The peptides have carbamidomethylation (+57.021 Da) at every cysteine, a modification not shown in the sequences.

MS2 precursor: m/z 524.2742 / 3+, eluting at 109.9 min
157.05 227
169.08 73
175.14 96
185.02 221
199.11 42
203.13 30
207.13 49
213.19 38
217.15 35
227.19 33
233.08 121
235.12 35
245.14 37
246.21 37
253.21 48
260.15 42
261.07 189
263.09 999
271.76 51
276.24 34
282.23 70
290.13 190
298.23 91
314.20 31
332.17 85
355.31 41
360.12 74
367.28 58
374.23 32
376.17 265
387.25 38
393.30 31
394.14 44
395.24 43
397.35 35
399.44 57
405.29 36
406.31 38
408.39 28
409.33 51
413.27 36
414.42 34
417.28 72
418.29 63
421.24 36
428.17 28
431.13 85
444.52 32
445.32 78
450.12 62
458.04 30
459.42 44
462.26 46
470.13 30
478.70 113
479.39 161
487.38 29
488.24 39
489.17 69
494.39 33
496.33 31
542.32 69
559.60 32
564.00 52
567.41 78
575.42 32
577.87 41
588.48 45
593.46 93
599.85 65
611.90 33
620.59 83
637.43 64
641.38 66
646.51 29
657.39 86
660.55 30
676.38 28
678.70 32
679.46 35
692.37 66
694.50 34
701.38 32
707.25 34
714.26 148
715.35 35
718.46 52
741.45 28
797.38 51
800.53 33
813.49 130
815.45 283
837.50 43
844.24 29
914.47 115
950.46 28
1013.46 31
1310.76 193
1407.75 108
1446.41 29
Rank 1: YPAILVVTGDHDDR
Confidence: 90%
Alternative assignments: n/a
Modifications: none | Chemical formula: C69H107N19O23 | Explained intensity: 35% | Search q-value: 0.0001 | From protein: Prolyl endopeptidase (CGC20_18710, A0A3Q8IJI4) | Protein positions: 620-633 | Species: Leishmania donovani | Residues the ladder does not order: G9-D10
Fragment assignments:
157.05,y1-H2O
175.14,y1
233.08,a2
261.07,b2
290.13,y2
314.20,b3-H2O
332.17,b3
376.17,y10(3+)
405.29,y3
445.32,b4
542.32,y4
564.00,y10(2+)
620.59,y11(2+)
641.38,b12(2+)
657.39,b6 or y5
714.26,y6
715.35,y6 isotope
815.45,y7
914.47,y8 or b9
1013.46,y9
1310.76,y12
1407.75,y13

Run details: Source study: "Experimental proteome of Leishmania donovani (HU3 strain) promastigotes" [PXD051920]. The sample material stems from Leishmania donovani. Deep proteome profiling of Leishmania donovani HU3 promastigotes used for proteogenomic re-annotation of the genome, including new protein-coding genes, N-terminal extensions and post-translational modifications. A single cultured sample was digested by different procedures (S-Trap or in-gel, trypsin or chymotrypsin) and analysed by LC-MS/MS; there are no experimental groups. Sample conditions: strain: HU3; material: promastigote cells; time: mid-logarithmic growth phase; medium: RPMI with 10% fetal bovine serum and hemin. Enzymatic digestion was performed using trypsin. Measurements were performed with LTQ Orbitrap Velos as the instrument. The fragment scans are low resolution (about ±0.5 m/z).